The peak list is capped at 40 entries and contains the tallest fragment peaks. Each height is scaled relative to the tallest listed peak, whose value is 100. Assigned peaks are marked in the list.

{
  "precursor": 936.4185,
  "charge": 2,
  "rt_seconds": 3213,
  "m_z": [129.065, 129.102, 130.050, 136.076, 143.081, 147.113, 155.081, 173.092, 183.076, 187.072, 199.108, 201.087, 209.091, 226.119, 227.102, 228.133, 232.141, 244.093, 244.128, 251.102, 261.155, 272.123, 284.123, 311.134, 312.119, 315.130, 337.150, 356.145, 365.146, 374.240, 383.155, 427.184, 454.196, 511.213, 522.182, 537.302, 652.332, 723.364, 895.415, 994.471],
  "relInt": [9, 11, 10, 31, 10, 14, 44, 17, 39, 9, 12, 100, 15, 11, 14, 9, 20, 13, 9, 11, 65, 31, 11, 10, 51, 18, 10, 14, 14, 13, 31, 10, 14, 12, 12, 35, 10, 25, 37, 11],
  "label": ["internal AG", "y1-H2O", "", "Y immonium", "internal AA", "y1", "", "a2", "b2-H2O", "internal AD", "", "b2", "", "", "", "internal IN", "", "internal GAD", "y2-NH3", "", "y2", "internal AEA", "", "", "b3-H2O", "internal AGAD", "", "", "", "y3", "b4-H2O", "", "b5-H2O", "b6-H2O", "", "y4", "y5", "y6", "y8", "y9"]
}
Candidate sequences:
1. EAEAAGADYVGDADYINK: 99%
Modified residues: none; Chemical formula: C80H118N20O32; Bonds covered: 9 of 17; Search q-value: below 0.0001; From protein: Large ribosomal subunit protein uL1 (rplA, A0A0B6AP25); Organism: Priestia megaterium; Measured neutral mass: 1870.822 Da; Residues the ladder does not order: E1-A2, E3-Y9, G11-D12

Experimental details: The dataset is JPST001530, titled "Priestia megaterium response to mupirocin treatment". Species sampled: Priestia megaterium NBRC 15308 = ATCC 14581. The study examines the expression of two isoleucyl-tRNA synthetase genes (ileS1, constitutive; ileS2, stress-induced and conferring mupirocin resistance) in Priestia megaterium. Cells were grown under control conditions and with mupirocin, and their proteomes were analysed. Experimental condition: strain: NBRC 15308 (ATCC 14581). Digestion of the proteins employed trypsin. The mass spectrometer used for acquisition was Q Exactive.